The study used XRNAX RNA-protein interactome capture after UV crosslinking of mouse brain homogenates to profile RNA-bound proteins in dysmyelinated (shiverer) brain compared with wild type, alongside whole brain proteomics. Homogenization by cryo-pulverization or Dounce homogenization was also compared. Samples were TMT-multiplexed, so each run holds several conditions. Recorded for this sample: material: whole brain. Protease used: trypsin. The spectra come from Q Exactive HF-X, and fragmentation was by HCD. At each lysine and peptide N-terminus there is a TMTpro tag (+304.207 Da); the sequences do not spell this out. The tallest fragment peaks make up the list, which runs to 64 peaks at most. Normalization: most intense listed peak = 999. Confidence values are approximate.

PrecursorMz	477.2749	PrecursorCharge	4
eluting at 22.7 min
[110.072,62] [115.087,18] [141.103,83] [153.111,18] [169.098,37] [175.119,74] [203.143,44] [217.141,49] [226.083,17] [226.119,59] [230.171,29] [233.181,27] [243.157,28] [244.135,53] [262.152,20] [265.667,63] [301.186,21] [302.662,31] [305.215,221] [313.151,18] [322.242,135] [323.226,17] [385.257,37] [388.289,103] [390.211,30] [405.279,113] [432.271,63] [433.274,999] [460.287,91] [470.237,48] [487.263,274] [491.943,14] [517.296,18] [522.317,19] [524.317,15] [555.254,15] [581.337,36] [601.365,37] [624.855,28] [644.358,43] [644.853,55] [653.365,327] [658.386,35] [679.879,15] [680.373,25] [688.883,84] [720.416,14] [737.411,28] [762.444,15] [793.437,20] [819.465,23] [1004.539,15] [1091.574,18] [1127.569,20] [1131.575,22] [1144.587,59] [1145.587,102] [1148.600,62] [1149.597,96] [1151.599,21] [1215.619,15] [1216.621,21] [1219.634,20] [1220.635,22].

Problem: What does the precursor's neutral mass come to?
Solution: 1905.070 Da = 4 × (m/z − 1.00728).

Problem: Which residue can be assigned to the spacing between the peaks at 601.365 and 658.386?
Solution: The separation is 57.021, consistent with glycine (G) at residue mass 57.021.

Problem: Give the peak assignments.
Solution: y1 +R 175.119, y2 +S 262.152, y3 +Q 390.211, y4 +P 487.263, y4++ 244.135, y5++ +K 460.287, y6++ +Q 524.317, y7++ +N 581.337, y8++ +S 624.855, y9++ +G 653.365, y10++ +A 688.883, y11++ +P 737.411, y11+++ 491.943, b1 +Q 433.274, b3 +PA 601.365, b4 +G 658.386, y4-NH3 470.237, y9-H2O++ 644.358, y9-NH3++ 644.853, y10-H2O++ 679.879, y10-NH3++ 680.373, a1 405.279, int PA-CO 141.103, int PA 169.098, int PQ 226.119, int PQS 313.151, int PAGSNQ 555.254, int SNQK 762.444, cleaved tag 305.215

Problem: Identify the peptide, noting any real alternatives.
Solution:
* QPAGSNQKPQSR (prob. 0.99)

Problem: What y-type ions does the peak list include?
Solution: y1, y2, y3, y4, y5, y6, y7, y8, y9, y10 and y11.

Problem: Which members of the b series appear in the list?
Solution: b1, b3 and b4.